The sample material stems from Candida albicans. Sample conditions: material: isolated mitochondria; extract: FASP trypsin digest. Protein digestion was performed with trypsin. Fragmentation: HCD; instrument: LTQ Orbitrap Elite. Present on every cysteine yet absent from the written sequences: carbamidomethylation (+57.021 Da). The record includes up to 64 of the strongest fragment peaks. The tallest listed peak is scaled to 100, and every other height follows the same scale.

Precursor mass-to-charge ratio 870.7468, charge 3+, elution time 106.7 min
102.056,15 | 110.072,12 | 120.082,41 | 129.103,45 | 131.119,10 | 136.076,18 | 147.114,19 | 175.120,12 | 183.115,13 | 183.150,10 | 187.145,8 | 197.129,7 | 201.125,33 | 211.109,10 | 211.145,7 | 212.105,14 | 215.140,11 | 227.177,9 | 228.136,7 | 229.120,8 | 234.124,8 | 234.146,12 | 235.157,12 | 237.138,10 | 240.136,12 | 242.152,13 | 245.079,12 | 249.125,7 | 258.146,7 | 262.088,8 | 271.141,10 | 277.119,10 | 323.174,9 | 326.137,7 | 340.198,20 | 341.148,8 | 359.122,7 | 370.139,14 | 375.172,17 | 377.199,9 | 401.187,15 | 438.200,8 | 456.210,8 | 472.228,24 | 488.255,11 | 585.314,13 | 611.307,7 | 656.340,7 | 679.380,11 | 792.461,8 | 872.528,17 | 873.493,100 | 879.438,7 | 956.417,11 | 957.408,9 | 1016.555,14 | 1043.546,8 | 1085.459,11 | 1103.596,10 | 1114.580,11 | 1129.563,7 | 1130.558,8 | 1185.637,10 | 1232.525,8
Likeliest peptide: EVDENPNKPIELFESEETFEKS
Match probability: 90%
Other possibilities: none found
Mods: none
Molecular formula: C114H172N26O44
Calculated monoisotopic mass: 2609.2021 Da
Mass error: +6.3 ppm
Precursor neutral mass: 2609.219 Da
Matched peaks: {"234.146": "y2", "611.307": "y5", "956.417": "y8", "1085.459": "y9", "1232.525": "y10", "229.120": "b2", "211.109": "b2-H2O", "326.137": "b3-H2O", "102.056": "a1", "201.125": "a2", "120.082": "Imm-F"}